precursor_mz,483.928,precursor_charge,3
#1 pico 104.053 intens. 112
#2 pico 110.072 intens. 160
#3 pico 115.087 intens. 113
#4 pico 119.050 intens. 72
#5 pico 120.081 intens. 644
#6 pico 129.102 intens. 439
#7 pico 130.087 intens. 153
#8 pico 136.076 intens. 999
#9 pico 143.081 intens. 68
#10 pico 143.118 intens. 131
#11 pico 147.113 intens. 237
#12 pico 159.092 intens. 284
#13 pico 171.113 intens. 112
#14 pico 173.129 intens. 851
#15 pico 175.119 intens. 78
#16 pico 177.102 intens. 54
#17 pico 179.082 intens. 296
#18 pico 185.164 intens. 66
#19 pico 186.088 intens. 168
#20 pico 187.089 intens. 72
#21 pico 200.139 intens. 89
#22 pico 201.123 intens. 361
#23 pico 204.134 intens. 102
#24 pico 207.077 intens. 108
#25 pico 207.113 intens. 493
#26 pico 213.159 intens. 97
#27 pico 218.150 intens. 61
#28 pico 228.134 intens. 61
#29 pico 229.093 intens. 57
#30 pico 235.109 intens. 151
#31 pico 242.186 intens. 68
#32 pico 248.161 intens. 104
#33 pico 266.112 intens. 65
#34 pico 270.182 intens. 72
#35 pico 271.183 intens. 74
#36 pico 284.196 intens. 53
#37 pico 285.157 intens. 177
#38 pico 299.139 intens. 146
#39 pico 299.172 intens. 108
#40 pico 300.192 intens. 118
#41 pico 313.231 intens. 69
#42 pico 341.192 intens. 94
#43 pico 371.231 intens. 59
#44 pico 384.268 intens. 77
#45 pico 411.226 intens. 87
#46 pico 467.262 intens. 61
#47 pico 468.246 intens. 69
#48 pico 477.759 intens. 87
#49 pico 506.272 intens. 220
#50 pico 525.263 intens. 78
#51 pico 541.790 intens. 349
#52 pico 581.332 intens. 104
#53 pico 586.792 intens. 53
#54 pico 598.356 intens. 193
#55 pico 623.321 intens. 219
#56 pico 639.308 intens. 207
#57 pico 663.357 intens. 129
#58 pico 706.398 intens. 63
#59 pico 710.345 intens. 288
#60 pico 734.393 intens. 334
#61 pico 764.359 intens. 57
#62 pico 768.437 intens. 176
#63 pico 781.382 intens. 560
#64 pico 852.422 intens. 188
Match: SLVANLAAANNYTK (prob. 0.99)
Chemical formula: C63H104N18O21 | Backbone bonds with an ion: 11 of 13 | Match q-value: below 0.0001 | Organism: Nematostella vectensis | Measured neutral mass: 1448.762 Da | Order not shown by the fragments: S1-L2, N5-L6
Fragment assignments:
immonium Y	136.076
a2	173.129
y7	781.382
y1-H2O	129.102
b2	201.123
y6	710.345
y1	147.113
y5	639.308
b6	598.356
y8	852.422
VAN internal	285.157
AN internal	186.088
y1-NH3	130.087
VA-CO internal	143.118
b3	300.192
AA-CO internal	115.087
VA internal	171.113
ANL internal	299.172
y2	248.161
b6-NH3	581.332
LV internal	213.159
NL-CO internal	200.139
y3	411.226
y4	525.263
b5-NH3	468.246
AA internal	143.081
LV-CO internal	185.164
NL internal	228.134
b5-H2O	467.262
b4	371.231
NN internal	229.093
y7-NH3	764.359
LVA internal	284.196

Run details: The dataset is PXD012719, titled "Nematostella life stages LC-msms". The sample under study is from Nematostella vectensis. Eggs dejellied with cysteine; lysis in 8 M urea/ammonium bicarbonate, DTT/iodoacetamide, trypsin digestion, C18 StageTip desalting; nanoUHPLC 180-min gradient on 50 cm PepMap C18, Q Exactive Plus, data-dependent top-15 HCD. The digestion used trypsin. Note that fragmentation was by HCD.